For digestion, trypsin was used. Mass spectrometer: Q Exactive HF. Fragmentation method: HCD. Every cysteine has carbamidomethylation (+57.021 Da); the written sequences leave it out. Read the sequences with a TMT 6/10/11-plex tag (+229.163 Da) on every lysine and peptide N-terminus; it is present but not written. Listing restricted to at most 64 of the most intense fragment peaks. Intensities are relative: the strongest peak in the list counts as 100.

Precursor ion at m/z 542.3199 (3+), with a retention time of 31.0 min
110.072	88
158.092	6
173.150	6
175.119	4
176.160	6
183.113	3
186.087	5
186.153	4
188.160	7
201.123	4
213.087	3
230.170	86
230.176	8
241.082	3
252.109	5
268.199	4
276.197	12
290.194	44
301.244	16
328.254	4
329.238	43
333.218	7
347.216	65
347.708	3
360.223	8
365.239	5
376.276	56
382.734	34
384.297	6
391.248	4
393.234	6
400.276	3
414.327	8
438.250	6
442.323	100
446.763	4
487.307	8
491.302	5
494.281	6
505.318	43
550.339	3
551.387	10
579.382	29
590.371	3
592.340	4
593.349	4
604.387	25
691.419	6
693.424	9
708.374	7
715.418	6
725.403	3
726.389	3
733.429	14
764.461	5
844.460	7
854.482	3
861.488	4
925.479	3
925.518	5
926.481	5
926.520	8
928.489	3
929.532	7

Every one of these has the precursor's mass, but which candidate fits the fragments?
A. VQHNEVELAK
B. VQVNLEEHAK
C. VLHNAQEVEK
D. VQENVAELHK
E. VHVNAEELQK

Result: C, VLHNAQEVEK. The matched b and y ions number 2 for A, 2 for B, 14 for C, 2 for D and 3 for E.

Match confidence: 99%
Peak assignments:
  376.276 y1
  505.318 y2
  604.387 y3
  733.429 y4
  861.488 y5
  329.238 b1
  442.323 b2
  579.382 b3
  290.194 b3^2
  693.424 b4
  347.216 b4^2
  764.461 b5
  382.734 b5^2
  446.763 b6^2
  487.307 y2-H2O
  715.418 y4-H2O
  844.460 y5-NH3
  438.250 b6-NH3^2
  301.244 a1
  414.327 a2
  551.387 a3
  158.092 internal-NA-CO
  186.087 internal-NA
  252.109 internal-HN
  110.072 Imm-H
  230.170 cleaved tag